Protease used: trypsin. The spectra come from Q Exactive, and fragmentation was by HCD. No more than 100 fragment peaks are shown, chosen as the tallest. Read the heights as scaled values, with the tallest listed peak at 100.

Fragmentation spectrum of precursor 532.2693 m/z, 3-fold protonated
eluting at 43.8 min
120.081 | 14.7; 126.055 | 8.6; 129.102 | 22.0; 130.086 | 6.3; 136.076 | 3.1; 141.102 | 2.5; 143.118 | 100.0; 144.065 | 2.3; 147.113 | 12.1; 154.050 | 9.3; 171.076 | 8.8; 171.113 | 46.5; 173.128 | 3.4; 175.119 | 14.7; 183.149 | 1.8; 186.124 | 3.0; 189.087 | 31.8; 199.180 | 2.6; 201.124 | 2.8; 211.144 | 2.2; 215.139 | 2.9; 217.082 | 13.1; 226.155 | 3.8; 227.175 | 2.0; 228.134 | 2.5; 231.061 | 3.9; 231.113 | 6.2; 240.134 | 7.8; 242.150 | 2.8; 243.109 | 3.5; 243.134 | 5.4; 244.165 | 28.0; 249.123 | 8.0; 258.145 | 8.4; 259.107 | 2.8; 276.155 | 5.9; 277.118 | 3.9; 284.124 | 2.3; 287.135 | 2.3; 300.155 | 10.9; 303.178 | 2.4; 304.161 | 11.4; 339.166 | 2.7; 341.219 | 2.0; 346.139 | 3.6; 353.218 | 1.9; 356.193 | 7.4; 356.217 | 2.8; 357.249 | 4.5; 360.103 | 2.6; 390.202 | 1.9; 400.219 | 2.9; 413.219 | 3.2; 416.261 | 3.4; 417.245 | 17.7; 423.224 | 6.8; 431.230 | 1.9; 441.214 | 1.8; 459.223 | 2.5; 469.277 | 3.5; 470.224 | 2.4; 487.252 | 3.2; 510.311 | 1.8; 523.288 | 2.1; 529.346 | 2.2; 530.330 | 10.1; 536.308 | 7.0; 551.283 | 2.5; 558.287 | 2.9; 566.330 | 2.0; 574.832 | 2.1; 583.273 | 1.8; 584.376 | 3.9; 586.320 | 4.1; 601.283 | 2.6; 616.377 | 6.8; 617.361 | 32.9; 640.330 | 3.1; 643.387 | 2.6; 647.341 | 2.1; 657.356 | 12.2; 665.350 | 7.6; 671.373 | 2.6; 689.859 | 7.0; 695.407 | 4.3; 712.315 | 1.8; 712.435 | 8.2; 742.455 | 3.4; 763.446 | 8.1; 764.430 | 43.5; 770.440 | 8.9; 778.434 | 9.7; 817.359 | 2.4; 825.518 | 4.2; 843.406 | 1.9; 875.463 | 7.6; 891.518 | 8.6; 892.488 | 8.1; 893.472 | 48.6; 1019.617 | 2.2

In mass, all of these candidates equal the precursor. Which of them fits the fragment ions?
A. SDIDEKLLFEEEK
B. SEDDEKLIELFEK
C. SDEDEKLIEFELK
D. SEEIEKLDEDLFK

B fits best. b and y ions that find a matching peak: 3 for A, 13 for B, 9 for C and 3 for D.

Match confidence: firm
Ions assigned: 120.08 -> immonium F, 129.10 -> y1-H2O, 130.09 -> y1-NH3, 147.11 -> y1, 189.09 -> a2, 217.08 -> b2, 258.15 -> y2-H2O, 276.16 -> y2, 423.22 -> y3, 510.31 -> y8++, 536.31 -> y4, 574.83 -> y9++, 647.34 -> y5-H2O, 665.35 -> y5, 689.86 -> y11++, 778.43 -> y6, 817.36 -> b7, 891.52 -> y7, 1019.62 -> y8
Likely co-fragmented peptide: GIEFSLLQR/2 at m/z 531.80, with 171.11 -> b2, 175.12 -> y1, 300.16 -> b3, 303.18 -> y2, 416.26 -> y3, 529.35 -> y4, 616.38 -> y5, 763.45 -> y6, 892.49 -> y7